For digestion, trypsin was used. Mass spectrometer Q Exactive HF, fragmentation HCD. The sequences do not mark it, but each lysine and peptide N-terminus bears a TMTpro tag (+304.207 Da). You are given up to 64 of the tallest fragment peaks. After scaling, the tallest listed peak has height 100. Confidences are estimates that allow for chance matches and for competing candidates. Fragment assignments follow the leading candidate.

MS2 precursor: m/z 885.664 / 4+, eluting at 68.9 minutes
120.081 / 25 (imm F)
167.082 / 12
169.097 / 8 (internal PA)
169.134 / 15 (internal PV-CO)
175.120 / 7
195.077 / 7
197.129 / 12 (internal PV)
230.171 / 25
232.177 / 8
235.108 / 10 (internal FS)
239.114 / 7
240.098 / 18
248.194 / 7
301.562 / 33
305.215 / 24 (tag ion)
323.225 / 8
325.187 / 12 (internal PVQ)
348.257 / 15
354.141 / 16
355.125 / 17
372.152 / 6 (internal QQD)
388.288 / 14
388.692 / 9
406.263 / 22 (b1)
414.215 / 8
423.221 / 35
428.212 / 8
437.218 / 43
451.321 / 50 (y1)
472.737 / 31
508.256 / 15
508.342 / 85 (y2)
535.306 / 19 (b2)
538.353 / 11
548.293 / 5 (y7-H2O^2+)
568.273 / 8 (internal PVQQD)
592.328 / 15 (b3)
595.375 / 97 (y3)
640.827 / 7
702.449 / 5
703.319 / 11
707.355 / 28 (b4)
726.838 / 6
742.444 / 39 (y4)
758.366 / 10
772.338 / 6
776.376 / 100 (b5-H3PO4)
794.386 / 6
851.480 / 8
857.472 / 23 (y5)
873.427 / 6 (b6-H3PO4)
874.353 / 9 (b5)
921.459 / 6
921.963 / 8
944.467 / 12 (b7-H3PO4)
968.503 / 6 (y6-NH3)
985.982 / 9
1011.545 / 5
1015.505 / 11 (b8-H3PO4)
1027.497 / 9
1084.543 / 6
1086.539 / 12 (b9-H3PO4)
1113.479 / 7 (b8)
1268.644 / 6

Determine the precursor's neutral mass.
Result 3538.627 Da; calc: (m/z − 1.00728) × 4.

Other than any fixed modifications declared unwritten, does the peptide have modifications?
Yes. To report: phosphorylation on S5, phosphorylation on S11 and oxidation on M14.

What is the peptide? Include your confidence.
TEGDS[Phospho]PAAALS[Phospho]PQM[Oxidation]HQEPVQQDFSGK
Conf.: 90%

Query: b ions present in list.
b1, b2, b3, b4, b5 and b8.

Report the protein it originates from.
Ankyrin-2 (Ank2, Q8C8R3), residues 3682 to 3707.

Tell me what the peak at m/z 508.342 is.
m/z 508.342 is due to y2, that is, the last 2 residues (GK), charge 1+.

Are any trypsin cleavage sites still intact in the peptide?
There are none.